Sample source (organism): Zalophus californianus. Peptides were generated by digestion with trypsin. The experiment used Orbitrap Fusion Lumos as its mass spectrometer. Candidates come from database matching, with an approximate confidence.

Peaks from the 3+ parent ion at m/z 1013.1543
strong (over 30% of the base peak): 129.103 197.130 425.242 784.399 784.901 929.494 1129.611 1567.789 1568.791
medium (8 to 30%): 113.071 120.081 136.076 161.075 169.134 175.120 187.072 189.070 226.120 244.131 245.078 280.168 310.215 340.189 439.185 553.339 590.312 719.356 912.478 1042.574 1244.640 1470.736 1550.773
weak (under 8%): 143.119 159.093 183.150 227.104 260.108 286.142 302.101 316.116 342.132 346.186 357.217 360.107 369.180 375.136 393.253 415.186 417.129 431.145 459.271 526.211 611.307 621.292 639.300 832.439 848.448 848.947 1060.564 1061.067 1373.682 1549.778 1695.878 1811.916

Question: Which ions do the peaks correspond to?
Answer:
mz,ion
175.120,y1+ +R
346.186,y3+ +GN
459.271,y4+ +L
590.312,y5+ +M
719.356,y6+ +E
832.439,y7+ +L
929.494,y8+ +P
1042.574,y9+ +L
1129.611,y10+ +S
1244.640,y11+ +D
1373.682,y12+ +E
1470.736,y13+ +P
1567.789,y14+ +P
784.399,y14++
1695.878,y15+ +K
848.448,y15++
1060.564,y19++
189.070,b2+ +GM
260.108,b3+ +A
375.136,b4+ +D
1549.778,y14-H2O+
1550.773,y14-NH3+
161.075,a2+
169.134,internal PV-CO
187.072,internal AD
197.130,internal PV
227.104,internal EP
244.131,internal DK
245.078,internal DE
286.142,internal DGL
302.101,internal EDG
310.215,internal PVI
316.116,internal ADE
340.189,internal LEP
342.132,internal PED
357.217,internal IDK
360.107,internal DED
415.186,internal EDGL
417.129,internal DEDG
425.242,internal PVID
431.145,internal ADED
439.185,internal PPED
553.339,internal PVIDK
639.300,internal PPEDSL
784.901,y14++ iso1
848.947,y15++ iso1
1061.067,y19++ iso1
1568.791,y14+ iso1

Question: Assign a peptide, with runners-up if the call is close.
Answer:
  GMADEDGLEPVIDKPPEDSLPLEMLGNR	high, 99%

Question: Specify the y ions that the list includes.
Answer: y1, y3, y4, y5, y6, y7, y8, y9, y10, y11, y12, y13, y14, y15 and y19.

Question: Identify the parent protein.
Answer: Inter-alpha-trypsin inhibitor heavy chain H1 (ITIH1, A0A6J2CEM9), residues 623 to 650.